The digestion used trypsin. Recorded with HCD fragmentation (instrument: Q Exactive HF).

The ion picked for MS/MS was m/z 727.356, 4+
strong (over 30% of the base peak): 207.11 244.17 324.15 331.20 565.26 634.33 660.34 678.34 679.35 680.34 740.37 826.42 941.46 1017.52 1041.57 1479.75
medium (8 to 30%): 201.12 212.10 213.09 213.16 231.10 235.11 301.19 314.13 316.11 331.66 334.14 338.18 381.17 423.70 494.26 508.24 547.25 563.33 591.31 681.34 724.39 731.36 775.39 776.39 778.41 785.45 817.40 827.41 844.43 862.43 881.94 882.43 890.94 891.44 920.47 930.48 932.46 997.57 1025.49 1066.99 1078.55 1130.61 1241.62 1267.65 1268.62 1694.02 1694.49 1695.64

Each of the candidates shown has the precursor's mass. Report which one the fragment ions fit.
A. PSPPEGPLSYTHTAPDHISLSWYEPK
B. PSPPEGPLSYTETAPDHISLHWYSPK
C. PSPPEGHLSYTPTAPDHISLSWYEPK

B, namely PSPPEGPLSYTETAPDHISLHWYSPK.

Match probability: 99%
Assignments: 244.17 = y2 | 331.20 = y3 | 494.26 = y4 | 680.34 = y5 | 817.40 = y6 | 930.48 = y7 | 1017.52 = y8 | 1130.61 = y9 | 1267.65 = y10 | 634.33 = y10(2+) | 1479.75 = y12 | 740.37 = y12(2+) | 826.42 = y14(2+) | 890.94 = y15(2+) | 941.46 = y16(2+) | 681.34 = y24(4+) | 508.24 = b5 | 565.26 = b6 | 775.39 = b8 | 862.43 = b9 | 1025.49 = b10 | 731.36 = y12-H2O(2+) | 881.94 = y15-H2O(2+) | 882.43 = y15-NH3(2+) | 932.46 = y16-H2O(2+) | 547.25 = b6-H2O | 844.43 = b9-H2O | 201.12 = internal-LS | 213.09 = internal-PD | 231.10 = internal-TE | 324.15 = internal-PPE | 338.18 = internal-HIS | 381.17 = internal-PPEG | 591.31 = internal-PPEGPL